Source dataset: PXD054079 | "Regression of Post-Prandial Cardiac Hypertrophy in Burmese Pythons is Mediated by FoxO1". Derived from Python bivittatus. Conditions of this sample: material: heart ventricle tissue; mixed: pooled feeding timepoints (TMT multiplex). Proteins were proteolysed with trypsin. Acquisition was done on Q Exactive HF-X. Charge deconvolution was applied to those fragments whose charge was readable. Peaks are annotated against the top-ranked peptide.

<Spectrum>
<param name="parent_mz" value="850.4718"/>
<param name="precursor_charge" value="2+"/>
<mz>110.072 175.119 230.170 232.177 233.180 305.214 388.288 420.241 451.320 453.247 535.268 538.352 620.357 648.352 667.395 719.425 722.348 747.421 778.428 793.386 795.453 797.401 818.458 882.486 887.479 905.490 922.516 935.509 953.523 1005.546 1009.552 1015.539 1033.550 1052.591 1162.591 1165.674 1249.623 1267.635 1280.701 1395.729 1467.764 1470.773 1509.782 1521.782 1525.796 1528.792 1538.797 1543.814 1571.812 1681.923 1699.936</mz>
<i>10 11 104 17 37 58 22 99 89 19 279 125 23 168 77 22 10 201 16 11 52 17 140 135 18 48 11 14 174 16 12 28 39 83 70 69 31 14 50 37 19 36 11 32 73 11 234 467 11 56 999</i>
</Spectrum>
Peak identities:
- y_1+ +K(tmtpro), 451.32
- y_2+ +S, 538.35
- y_3+ +E, 667.40
- y_4+ +Q, 795.45
- y_5+ +S, 882.49
- y_6+ +A, 953.52
- y_7+ +V, 1052.59
- y_8+ +I, 1165.67
- y_9+ +D, 1280.70
- b_1+ +(tmtpro)-D, 420.24
- b_2+ +D, 535.27
- b_3+ +I, 648.35
- b_4+ +V, 747.42
- b_5+ +A, 818.46
- b_6+ +S, 905.49
- b_7+ +Q, 1033.55
- b_8+ +E, 1162.59
- b_9+ +S, 1249.62
- y_4-NH3+, 778.43
- y_6-H2O+, 935.51
- b_6-H2O+, 887.48
- b_7-H2O+, 1015.54
- a_3+, 620.36
- a_4+, 719.43
- p+, 1699.94
- cleaved tag, 305.21
Sequences that fit:
- (tmtpro)-DDIVASQESK(tmtpro) (confident, 99%)
Matched intensity: 71% | Bond coverage: 9 of 9 | Protein match: Probable proline--tRNA ligase, mitochondrial (PARS2, A0A9F2NPZ6) | Taxon: Python bivittatus